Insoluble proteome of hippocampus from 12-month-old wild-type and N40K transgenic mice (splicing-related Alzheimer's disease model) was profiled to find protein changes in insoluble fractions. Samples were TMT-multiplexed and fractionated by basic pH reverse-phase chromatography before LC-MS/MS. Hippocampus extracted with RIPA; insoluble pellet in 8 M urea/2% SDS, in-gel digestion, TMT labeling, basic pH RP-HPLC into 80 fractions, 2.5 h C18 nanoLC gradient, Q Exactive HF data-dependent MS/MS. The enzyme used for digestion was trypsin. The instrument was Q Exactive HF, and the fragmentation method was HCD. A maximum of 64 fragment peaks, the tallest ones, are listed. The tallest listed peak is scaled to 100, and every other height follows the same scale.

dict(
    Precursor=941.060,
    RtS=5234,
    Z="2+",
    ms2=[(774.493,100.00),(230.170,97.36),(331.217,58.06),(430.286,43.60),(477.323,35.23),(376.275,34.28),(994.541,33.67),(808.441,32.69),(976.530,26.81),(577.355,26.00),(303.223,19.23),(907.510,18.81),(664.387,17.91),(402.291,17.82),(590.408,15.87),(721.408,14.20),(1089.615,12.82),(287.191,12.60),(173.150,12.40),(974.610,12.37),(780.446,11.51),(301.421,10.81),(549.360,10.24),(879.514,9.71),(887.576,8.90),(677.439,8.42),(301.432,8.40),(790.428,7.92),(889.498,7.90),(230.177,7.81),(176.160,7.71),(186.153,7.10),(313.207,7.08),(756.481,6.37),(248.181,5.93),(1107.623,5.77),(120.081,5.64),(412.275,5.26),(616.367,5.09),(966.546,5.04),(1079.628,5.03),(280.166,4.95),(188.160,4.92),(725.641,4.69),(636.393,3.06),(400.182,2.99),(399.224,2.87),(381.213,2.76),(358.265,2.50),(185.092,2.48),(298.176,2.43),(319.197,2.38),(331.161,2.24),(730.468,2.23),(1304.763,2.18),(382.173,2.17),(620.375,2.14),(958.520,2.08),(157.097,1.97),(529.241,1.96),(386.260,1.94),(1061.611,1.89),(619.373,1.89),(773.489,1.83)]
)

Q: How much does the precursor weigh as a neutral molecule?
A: M = (m/z − 1.00728) × 2 = 1880.105 Da.

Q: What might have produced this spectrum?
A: (+229.16)-TVFSGSVSIPSITK(+229.16)
Posterior probability: 99%

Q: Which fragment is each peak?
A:
mz,ion
120.081,Imm-F
157.097,PS-CO internal
185.092,PS internal
230.170,whole tag
280.166,SIP-H2O internal
298.176,SIP internal
303.223,a1
331.161,SGSV internal
331.217,b1
358.265,y1-H2O
376.275,y1
399.224,PSIT internal
402.291,a2
412.275,b2-H2O
430.286,b2
477.323,y2
549.360,a3
577.355,b3
590.408,y3
636.393,a4
664.387,b4
677.439,y4
721.408,b5
756.481,y5-H2O
774.493,y5
780.446,a6
790.428,b6-H2O
808.441,b6
879.514,a7
887.576,y6
889.498,b7-H2O
907.510,b7
966.546,a8
974.610,y7
976.530,b8-H2O
994.541,b8
1079.628,a9
1089.615,b9-H2O
1107.623,b9
1304.763,y11